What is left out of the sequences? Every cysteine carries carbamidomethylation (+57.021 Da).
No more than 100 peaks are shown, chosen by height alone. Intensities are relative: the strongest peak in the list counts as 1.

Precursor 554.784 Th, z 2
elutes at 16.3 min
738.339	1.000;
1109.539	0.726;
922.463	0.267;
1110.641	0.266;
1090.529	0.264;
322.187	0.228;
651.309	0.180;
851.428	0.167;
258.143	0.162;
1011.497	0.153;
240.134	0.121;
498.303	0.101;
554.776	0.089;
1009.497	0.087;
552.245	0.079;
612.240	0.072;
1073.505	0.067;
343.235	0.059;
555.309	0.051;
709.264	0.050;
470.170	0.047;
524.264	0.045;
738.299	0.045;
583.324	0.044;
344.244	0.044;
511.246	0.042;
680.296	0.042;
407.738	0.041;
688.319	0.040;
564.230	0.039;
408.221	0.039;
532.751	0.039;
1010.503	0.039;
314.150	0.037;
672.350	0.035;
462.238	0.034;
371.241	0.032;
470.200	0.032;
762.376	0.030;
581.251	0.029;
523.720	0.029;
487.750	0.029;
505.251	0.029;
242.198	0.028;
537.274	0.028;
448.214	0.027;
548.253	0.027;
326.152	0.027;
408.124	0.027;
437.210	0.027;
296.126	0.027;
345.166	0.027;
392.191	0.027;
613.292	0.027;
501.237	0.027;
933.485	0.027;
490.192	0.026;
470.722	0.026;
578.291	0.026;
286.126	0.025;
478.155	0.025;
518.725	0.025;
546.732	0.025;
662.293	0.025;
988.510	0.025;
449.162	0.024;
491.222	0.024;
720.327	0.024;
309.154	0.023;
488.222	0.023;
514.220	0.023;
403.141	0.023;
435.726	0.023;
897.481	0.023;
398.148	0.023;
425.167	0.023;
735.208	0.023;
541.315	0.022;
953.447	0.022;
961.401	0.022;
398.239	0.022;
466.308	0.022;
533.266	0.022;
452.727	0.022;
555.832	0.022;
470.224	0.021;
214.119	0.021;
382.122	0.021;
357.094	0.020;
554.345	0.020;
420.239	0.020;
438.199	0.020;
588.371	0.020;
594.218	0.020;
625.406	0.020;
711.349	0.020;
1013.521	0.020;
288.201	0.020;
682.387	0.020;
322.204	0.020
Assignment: VSAISVDDFR
Probability: 0.99
Alternative assignments: -
Modifications: none; Theoretical neutral mass: 1107.5560 Da; Intensity explained: 39%; Backbone bonds with an ion: 8 of 9; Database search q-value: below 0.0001; Taxon: Akkermansia muciniphila; Observed mass: 1107.553 Da; Stretches of unproven order: F9-R10
Identified fragments: 322.187 (y2), 437.210 (y3), 552.245 (y4), 651.309 (y5), 738.339 (y6), 851.428 (y7), 922.463 (y8), 1009.497 (y9), 505.251 (y9(2+)), 258.143 (b3), 672.350 (b7), 720.327 (y6-H2O), 452.727 (y8-H2O(2+)), 240.134 (b3-H2O), 1010.503 (y9 iso1)

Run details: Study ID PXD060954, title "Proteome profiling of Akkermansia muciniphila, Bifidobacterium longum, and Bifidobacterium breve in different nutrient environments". The sample is from Akkermansia muciniphila ATCC BAA-835. Sample details: strain: ATCC BAA-835; treatment: monoculture; medium: BHI base medium; material: cell pellet; time: 24 h. Digested with trypsin. Analysis was carried out on timsTOF Pro.